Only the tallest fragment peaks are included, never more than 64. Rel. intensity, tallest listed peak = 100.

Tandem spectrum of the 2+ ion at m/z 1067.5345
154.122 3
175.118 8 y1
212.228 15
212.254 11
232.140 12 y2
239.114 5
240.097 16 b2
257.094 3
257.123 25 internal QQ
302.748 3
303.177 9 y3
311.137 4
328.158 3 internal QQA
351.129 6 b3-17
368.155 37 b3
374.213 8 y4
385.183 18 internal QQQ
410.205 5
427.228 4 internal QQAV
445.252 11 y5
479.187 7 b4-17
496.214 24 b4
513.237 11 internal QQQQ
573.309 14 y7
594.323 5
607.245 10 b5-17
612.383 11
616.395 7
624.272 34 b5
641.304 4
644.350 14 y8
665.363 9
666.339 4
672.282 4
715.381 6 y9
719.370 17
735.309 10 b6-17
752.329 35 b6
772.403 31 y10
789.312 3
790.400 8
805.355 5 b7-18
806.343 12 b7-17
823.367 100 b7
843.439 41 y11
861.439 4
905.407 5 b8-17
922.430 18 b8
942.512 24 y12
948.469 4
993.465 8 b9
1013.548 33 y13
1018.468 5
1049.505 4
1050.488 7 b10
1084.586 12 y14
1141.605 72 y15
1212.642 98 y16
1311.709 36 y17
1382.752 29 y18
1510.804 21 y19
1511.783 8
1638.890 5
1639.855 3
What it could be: {"(-17.03)-QQQQQQAVAGAAVAGAAGAAAAGR": "very high, 99%"}
Precursor error: -6.1 ppm
Bonds covered: 21 of 23
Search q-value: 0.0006
Source protein: Uncharacterized protein (CHLRE_02g144001v5, A0A2K3E3X1)
Location: 1064-1087
Observed mass: 2133.054 Da
Stretches of unproven order: Q1-Q2, G18-A19

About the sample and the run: Species of origin: Chlamydomonas reinhardtii. The sample: material: cells; extract: N-terminal peptides enriched by strong cation exchange; mix: wild type (light label) and metacaspase mutant (heavy label). The peptides result from digestion with trypsin. Spectra were acquired by HCD fragmentation; the instrument was Q Exactive HF.